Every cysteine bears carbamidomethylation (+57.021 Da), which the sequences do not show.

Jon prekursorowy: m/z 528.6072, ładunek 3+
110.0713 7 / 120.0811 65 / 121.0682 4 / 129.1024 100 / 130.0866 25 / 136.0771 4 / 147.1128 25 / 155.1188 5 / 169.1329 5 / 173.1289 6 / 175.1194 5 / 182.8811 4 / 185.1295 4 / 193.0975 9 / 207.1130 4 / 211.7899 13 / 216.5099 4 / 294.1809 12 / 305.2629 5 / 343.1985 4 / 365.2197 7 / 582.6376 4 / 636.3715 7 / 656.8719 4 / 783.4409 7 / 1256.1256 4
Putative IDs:
  KADDNEKFSALAFK (0.90)
Calculated monoisotopic mass: 1582.7991 Da
Error: +0.4 ppm
Matched intensity: 75%
Backbone bonds with an ion: 5 of 13
Species: Cupriavidus necator
Stretches of unproven order: K1-K7, S9-L11
Fragment annotation: [(120.0811, "imm(F)"), (129.1024, "y1-H2O"), (130.0866, "y1-NH3"), (147.1128, "y1"), (185.1295, "internal AL"), (294.1809, "y2"), (343.1985, "internal SALA"), (365.2197, "y3"), (636.3715, "y6"), (783.4409, "y7")]

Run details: Source organism: Cupriavidus necator H16. Recorded for this sample: strain: Re2058/pCB113 (derived from H16); material: promoter pull-down eluate from crude protein extract; medium: mineral salts medium with canola oil and urea; treatment: promoter DNA pull-down. The proteins were cleaved with trypsin. The mass spectrometer used for acquisition was Q Exactive HF. Charge deconvolution was applied to those fragments whose charge was readable.